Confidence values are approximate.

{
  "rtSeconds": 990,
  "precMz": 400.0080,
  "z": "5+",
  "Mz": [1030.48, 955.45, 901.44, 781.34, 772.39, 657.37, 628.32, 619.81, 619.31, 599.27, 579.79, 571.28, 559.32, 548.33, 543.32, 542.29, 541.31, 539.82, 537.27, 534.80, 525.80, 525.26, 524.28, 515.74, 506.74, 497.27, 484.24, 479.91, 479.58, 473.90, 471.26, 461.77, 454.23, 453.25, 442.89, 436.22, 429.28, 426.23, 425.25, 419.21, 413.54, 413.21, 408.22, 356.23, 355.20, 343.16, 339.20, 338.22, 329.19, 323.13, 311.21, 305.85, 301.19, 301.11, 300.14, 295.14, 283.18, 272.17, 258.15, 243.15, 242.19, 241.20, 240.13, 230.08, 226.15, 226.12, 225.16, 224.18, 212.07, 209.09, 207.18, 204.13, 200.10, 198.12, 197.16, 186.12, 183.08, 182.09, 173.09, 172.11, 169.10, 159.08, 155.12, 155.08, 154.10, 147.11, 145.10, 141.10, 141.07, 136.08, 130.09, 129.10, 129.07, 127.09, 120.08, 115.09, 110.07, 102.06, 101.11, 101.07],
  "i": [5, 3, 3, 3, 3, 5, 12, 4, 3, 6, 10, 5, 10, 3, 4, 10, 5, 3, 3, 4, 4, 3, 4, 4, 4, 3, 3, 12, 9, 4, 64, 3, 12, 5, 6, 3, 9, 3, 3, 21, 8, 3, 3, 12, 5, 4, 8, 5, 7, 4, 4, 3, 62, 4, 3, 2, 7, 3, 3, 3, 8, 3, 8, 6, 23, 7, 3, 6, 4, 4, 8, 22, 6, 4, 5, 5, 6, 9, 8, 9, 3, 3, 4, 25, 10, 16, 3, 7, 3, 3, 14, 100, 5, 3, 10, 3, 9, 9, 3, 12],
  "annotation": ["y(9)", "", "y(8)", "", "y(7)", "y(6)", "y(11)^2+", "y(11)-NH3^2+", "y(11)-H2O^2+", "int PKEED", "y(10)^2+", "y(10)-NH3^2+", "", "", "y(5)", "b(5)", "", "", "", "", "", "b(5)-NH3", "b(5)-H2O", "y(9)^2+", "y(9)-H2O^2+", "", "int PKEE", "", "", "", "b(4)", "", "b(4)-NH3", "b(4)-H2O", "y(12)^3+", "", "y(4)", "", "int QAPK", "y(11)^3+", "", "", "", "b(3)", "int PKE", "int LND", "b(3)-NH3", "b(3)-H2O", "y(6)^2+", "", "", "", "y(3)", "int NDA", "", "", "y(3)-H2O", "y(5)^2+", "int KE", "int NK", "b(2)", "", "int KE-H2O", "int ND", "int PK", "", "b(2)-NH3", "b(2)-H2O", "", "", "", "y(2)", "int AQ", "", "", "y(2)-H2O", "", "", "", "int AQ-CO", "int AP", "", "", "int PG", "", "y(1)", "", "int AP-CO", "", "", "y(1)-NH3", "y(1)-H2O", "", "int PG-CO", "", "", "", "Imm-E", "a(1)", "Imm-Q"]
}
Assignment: KLNDAQAPKEEDNNKPGK
Probability correct: 99%
Also possible: n/a
PTMs: none
Calculated monoisotopic mass: 1995.0021 Da
Share of listed intensity explained: 74%
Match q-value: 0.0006
From protein: Immunoglobulin G-binding protein A (spa, P38507)
Residues: 319-336
Species: Staphylococcus aureus
Residues the ladder does not order: K1-L2

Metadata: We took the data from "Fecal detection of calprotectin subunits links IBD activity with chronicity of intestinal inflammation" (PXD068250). Sample from Homo sapiens. Digestion of the proteins employed trypsin. The instrument was Orbitrap Eclipse, and the fragmentation method was HCD.